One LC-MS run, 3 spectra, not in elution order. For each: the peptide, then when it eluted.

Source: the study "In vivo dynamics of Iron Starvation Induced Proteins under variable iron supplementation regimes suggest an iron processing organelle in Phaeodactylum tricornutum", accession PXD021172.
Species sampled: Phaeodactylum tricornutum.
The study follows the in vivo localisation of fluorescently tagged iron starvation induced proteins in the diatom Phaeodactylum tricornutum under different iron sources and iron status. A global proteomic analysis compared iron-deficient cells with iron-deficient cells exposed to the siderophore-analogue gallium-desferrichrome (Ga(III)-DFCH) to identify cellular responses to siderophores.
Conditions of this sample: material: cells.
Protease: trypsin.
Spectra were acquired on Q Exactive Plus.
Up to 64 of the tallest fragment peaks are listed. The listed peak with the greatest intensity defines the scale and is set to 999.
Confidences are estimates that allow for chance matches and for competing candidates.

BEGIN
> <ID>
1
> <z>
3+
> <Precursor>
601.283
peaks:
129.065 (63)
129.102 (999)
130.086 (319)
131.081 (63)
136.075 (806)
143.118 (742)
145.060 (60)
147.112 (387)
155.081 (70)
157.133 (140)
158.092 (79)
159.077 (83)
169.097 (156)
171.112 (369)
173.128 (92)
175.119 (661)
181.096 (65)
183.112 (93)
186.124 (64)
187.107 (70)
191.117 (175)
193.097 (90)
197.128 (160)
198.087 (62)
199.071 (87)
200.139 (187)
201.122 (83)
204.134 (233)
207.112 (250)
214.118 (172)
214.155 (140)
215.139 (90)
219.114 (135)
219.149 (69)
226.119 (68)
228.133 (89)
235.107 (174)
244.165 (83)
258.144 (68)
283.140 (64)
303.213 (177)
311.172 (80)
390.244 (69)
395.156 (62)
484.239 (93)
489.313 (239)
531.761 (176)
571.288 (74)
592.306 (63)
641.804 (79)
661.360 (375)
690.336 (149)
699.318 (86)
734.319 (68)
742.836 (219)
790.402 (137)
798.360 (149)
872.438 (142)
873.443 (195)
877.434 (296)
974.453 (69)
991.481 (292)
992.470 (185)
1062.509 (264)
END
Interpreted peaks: 136.075 = immonium Y, 143.118 = a2, 158.092 = y1-NH3, 169.097 = int VS-H2O, 171.112 = b2, 175.119 = y1, 187.107 = int VS, 191.117 = int AF-CO, 207.112 = int FS-CO, 219.114 = int AF, 235.107 = int FS, 303.213 = y2, 390.244 = y3, 489.313 = y4, 531.761 = y10²⁺, 641.804 = y12²⁺, 661.360 = y6, 699.318 = y13²⁺, 734.319 = y14-NH3²⁺, 742.836 = y14²⁺, 790.402 = y7, 877.434 = y8, 974.453 = y9-NH3, 991.481 = y9, 1062.509 = y10
Sequence: VAFSN(deam)GYANSEGDVSKR
Estimated confidence: 99%
RT: 27.5 min

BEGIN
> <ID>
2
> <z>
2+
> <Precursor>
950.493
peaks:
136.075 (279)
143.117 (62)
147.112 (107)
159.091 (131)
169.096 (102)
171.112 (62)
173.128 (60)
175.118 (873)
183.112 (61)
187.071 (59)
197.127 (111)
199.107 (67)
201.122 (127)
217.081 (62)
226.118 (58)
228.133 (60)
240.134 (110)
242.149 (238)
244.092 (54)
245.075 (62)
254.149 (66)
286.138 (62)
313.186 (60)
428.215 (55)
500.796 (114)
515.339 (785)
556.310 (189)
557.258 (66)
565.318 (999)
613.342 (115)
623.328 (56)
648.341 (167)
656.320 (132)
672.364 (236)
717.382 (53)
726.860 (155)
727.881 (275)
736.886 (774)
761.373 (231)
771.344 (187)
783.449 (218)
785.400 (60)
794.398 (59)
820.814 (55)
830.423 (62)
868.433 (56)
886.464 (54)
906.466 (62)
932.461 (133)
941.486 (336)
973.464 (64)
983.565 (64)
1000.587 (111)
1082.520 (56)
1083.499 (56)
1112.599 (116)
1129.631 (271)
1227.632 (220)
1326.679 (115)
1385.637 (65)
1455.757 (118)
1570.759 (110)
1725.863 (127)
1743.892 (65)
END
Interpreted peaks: 143.117 = int GI-CO, 171.112 = int GI, 173.128 = int SI-CO, 175.118 = y1, 183.112 = int SI-H2O, 187.071 = int AD, 201.122 = int SI, 217.081 = int ES, 242.149 = b3, 245.075 = int DE, 286.138 = int GID, 313.186 = b4, 428.215 = b5, 500.796 = y9²⁺, 515.339 = y4, 556.310 = y10-H2O²⁺, 557.258 = b6, 565.318 = y10²⁺, 613.342 = y5-NH3, 656.320 = b7, 672.364 = y12²⁺, 727.881 = y13-H2O²⁺, 736.886 = y13²⁺, 771.344 = b8, 783.449 = y7-NH3, 785.400 = y14-H2O²⁺, 794.398 = y14²⁺, 886.464 = y16²⁺, 906.466 = y17-NH3²⁺, 941.486 = prec-H2O²⁺, 983.565 = y9-NH3, 1000.587 = y9, 1112.599 = y10-NH3, 1129.631 = y10, 1227.632 = y11-NH3, 1385.637 = b14, 1570.759 = y14-NH3, 1725.863 = b17
Sequence: AGIADEVDESIGIDAIRR
Estimated confidence: 99%
RT: 55.7 min

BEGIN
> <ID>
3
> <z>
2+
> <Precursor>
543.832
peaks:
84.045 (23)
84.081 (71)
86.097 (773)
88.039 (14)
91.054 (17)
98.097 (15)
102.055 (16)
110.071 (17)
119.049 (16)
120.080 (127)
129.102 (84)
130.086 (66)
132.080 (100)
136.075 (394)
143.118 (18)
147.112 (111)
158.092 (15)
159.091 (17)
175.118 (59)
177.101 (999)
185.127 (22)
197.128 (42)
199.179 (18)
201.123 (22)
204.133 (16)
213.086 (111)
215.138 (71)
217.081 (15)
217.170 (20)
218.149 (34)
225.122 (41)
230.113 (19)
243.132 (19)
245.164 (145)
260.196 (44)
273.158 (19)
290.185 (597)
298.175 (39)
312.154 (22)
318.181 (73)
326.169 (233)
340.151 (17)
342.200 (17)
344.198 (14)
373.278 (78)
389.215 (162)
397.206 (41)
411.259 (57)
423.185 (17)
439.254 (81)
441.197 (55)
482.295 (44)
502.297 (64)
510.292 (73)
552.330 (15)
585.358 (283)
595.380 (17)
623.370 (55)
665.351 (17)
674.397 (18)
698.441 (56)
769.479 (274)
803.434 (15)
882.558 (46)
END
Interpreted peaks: 84.081 = immonium K-NH3, 86.097 = immonium L/I, 88.039 = immonium D, 120.080 = immonium F, 129.102 = y1-H2O, 130.086 = y1-NH3, 147.112 = y1, 177.101 = a1, 185.127 = int IA, 213.086 = int PD, 260.196 = y2, 290.185 = a2, 318.181 = b2, 326.169 = int LPD, 342.200 = int DLL, 373.278 = y3, 389.215 = b3, 397.206 = int ALPD, 439.254 = int LPDL, 502.297 = b4, 585.358 = y5, 698.441 = y6, 769.479 = y7, 882.558 = y8
Sequence: (cam)-FIALPDLLK
Estimated confidence: 90%
RT: 76.5 min